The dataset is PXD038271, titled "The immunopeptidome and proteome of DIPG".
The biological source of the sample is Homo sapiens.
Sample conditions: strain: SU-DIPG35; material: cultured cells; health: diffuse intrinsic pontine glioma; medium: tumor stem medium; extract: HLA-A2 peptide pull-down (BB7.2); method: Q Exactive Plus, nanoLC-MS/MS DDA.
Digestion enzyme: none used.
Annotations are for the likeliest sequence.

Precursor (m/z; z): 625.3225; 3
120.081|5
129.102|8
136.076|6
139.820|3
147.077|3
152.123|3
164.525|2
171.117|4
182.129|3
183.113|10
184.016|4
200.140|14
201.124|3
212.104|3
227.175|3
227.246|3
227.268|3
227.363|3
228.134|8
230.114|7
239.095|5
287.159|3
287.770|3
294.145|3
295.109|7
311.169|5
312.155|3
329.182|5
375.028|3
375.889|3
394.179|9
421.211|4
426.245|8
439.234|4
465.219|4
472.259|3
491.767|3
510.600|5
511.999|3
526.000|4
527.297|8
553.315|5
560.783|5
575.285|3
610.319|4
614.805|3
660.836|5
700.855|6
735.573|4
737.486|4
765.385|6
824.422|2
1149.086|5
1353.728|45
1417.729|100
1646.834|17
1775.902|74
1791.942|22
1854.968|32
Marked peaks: [(426.245, "y4"), (527.297, "y5"), (560.783, "y10++"), (610.319, "y11++"), (660.836, "y12++"), (1417.729, "y13"), (1646.834, "y15"), (228.134, "b2"), (329.182, "b3"), (1353.728, "y13-CH4SO"), (700.855, "y13-NH3++"), (311.169, "b3-H2O"), (312.155, "b3-NH3"), (439.234, "b4-H2O"), (200.140, "a2"), (120.081, "Imm-F")]
ID: QVTQPTVGM(ox)NFKTPRGP
Reliability: 99%
Mods: oxidation on M9; Chemical formula: C81H132N24O25S; Error: -3.2 ppm; Backbone bonds with an ion: 8 of 16; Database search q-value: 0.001; Protein match: Small ribosomal subunit protein eS17 (RPS17, P08708); Protein positions: 118-134; Organism: Homo sapiens; Observed mass: 1872.946 Da; Residues whose order the peaks leave open: Q1-V2, G8-K12, P14-P17